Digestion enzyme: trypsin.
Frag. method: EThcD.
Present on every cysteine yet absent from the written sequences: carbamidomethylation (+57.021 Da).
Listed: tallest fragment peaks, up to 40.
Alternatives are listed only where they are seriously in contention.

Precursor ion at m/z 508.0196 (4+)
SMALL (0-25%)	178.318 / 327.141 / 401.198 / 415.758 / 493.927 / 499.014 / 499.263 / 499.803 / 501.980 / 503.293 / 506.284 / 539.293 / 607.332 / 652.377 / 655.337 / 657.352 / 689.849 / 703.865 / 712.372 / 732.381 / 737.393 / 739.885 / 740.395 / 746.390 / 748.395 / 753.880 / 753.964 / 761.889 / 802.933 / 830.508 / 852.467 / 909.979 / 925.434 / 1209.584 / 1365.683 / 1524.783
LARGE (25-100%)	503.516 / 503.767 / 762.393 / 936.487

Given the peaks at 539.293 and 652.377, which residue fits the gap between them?
The match is leucine or isoleucine (L/I): gap 113.084, residue mass 113.084.

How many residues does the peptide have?
Residue count: 19.

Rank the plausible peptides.
HGDVILKPLDGM[+15.9949]GGTSIFR
Conf.: almost certain

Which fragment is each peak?
503.767 is precursor-NH3^4, 503.516 is precursor-H2O^4, 936.487 is c18^2, 746.390 is z14^2, 539.293 is c5, 506.284 is z4, 689.849 is z13^2, 712.372 is c14^2, 852.467 is z16^2, 652.377 is c6, 607.332 is z5, 909.979 is z17^2, 1524.783 is c15, 737.393 is y7, 802.933 is z15^2, 327.141 is c3, 925.434 is z9

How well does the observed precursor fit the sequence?
That is an error of +1.5 ppm, since the calculated m/z is 508.0188.

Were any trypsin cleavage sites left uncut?
There are none.